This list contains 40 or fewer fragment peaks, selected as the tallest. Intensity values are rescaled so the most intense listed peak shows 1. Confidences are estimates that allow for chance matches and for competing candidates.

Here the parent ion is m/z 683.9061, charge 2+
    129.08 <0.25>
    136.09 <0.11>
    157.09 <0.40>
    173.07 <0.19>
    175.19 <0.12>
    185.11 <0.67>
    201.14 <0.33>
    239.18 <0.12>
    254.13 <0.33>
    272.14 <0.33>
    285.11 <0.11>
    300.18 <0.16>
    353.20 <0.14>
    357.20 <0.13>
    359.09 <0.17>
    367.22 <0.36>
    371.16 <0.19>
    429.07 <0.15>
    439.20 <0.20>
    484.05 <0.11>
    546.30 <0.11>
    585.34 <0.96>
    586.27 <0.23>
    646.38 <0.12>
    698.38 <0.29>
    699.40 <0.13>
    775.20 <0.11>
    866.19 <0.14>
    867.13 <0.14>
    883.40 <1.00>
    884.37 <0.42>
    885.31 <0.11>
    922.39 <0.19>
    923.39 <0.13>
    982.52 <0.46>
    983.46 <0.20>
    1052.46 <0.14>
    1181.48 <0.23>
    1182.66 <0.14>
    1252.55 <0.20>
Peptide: ALSLVGQLPGANVK [90%]
Mods: none; Precursor mass error: -0.3 ppm; Matched intensity: 63%; Order not fixed by the main ion series: A1-L2, G6-Q7, P9-K14
Ion assignments:
    129.08 <0.25> = y1-H2O
    136.09 <0.11> = unassigned
    157.09 <0.40> = a2
    173.07 <0.19> = unassigned
    175.19 <0.12> = unassigned
    185.11 <0.67> = b2
    201.14 <0.33> = unassigned
    239.18 <0.12> = unassigned
    254.13 <0.33> = b3-H2O
    272.14 <0.33> = b3
    285.11 <0.11> = unassigned
    300.18 <0.16> = unassigned
    353.20 <0.14> = unassigned
    357.20 <0.13> = a4
    359.09 <0.17> = unassigned
    367.22 <0.36> = b4-H2O
    371.16 <0.19> = unassigned
    429.07 <0.15> = unassigned
    439.20 <0.20> = unassigned
    484.05 <0.11> = unassigned
    546.30 <0.11> = unassigned
    585.34 <0.96> = y6
    586.27 <0.23> = y6 isotope
    646.38 <0.12> = unassigned
    698.38 <0.29> = y7
    699.40 <0.13> = y7 isotope
    775.20 <0.11> = unassigned
    866.19 <0.14> = unassigned
    867.13 <0.14> = unassigned
    883.40 <1.00> = y9
    884.37 <0.42> = y9 isotope
    885.31 <0.11> = unassigned
    922.39 <0.19> = unassigned
    923.39 <0.13> = unassigned
    982.52 <0.46> = y10
    983.46 <0.20> = y10 isotope
    1052.46 <0.14> = unassigned
    1181.48 <0.23> = unassigned
    1182.66 <0.14> = y12
    1252.55 <0.20> = unassigned

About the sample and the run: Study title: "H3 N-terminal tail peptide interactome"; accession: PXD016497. Sample origin: Xenopus laevis. Digestion of the proteins employed trypsin. Spectra were recorded on Orbitrap Fusion using HCD fragmentation. Fragments were measured at unit resolution, so match them within 0.5 m/z.